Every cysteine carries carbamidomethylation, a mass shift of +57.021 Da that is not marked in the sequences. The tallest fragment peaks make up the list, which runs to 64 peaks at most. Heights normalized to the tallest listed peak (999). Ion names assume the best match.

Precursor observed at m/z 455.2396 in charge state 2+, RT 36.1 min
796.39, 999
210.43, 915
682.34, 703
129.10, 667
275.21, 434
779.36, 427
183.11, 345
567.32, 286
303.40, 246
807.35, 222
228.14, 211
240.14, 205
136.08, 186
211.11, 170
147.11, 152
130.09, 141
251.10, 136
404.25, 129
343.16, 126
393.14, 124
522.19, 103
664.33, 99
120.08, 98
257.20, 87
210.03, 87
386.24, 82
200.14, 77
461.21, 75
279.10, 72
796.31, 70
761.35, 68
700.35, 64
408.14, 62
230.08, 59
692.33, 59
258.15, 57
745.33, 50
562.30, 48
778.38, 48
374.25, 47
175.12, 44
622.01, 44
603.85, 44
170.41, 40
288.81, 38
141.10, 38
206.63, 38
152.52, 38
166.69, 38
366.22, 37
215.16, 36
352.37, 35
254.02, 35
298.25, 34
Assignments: 129.10 y1-18; 130.09 y1-17; 136.08 Imm-Y; 147.11 y1; 200.14 a2; 211.11 b2-17; 228.14 b2; 230.08 int(ND); 240.14 int(EK-18); 251.10 int(DY-28); 257.20 y2-18; 258.15 int(EK); 275.21 y2; 279.10 int(DY); 343.16 b3; 386.24 y3-18; 393.14 int(NDY); 404.25 y3; 408.14 int(DYE); 522.19 int(NDYE); 567.32 y4; 664.33 y5-18; 682.34 y5; 778.38 y6-18; 779.36 y6-17; 796.39 y6
Best match: LNDYEKK (confidence 99%)
Modifications: none
Intensity explained: 67%
Cleavages seen: 6 of 6
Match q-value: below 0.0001
Organism: Drosophila melanogaster
Residues whose order the peaks leave open: none

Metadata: The biological material was derived from Drosophila melanogaster. Digest: trypsin. Fragmentation: HCD.